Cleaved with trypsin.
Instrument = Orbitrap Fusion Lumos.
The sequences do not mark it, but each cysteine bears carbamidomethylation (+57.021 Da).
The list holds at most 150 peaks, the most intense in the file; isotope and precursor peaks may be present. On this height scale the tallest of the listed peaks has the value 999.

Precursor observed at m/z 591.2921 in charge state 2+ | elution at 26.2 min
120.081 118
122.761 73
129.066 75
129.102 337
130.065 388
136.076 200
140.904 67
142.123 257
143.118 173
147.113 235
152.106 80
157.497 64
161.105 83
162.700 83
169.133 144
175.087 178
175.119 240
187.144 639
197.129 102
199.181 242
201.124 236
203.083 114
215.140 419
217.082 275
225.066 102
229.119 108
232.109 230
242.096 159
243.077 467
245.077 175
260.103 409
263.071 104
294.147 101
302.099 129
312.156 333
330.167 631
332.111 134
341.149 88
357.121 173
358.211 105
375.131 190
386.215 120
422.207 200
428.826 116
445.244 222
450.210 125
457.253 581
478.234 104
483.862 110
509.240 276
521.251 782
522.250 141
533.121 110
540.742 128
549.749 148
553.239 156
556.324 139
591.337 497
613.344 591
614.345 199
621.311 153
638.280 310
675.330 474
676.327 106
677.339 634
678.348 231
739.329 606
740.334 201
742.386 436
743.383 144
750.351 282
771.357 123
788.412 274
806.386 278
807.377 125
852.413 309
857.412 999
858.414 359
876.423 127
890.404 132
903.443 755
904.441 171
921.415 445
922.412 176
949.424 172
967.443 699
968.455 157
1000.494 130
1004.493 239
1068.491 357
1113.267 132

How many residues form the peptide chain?
Residue count: 11.

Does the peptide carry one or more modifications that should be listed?
Yes, the following: oxidation on M10.

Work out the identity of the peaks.
y1 +K at 147.11, y2 +M[Oxidation] at 294.15, y4 +GA at 422.21, y5 +S at 509.24, y6 +E at 638.28, y7 +T at 739.33, y8 +L at 852.41, y9 +D at 967.44, y10 +T at 1068.49, b2 +LT at 215.14, b3 +D at 330.17, y1-H2O at 129.10, y4-CH4SO at 358.21, y5-CH4SO at 445.24, y7-CH4SO at 675.33, y8-CH4SO at 788.41, y9-CH4SO at 903.44, y9-H2O at 949.42, y10-CH4SO at 1004.49, b2-H2O at 197.13, b3-H2O at 312.16, a2 at 187.14, y7-CH4SO+i at 676.33, y7+i at 740.33, y9-CH4SO+i at 904.44

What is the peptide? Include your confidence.
#1 LTDLTESGAM[Oxidation]K (almost certain, 99%)

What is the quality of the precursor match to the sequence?
+4.3 ppm, based on a calculated m/z of 591.2896.

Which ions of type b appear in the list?
b2 and b3.